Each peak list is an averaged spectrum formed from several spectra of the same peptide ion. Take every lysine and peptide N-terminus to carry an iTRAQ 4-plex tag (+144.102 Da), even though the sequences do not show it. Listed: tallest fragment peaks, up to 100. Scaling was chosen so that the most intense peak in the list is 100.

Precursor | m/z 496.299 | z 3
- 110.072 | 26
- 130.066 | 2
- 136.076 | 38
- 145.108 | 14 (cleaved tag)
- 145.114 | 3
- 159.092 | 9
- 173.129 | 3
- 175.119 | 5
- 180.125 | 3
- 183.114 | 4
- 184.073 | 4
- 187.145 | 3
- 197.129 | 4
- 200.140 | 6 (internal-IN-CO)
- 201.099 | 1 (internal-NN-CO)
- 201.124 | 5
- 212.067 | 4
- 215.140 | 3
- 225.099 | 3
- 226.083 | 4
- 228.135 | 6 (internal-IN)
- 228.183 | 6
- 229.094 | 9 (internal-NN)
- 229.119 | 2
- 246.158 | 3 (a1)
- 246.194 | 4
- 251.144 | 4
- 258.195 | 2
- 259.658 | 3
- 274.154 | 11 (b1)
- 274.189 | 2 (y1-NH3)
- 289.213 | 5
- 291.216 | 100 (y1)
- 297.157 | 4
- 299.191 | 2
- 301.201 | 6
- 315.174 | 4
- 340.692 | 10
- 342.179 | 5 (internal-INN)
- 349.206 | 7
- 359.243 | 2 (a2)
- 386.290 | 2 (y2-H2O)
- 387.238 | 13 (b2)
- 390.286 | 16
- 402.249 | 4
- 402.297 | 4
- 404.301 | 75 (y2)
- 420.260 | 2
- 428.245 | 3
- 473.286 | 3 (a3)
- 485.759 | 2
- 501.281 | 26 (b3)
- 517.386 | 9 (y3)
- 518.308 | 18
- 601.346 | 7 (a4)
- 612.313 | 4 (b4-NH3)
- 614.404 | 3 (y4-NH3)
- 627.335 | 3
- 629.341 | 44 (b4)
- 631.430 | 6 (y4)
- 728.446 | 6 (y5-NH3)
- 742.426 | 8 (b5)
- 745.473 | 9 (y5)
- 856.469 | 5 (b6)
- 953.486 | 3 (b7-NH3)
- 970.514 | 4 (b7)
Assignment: EINQINNIIK 0.99
Mods: only the fixed ones; Matched intensity: 62%; Bond coverage: 9 of 9

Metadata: This sample is of Plasmodium falciparum origin. Fragmentation = HCD.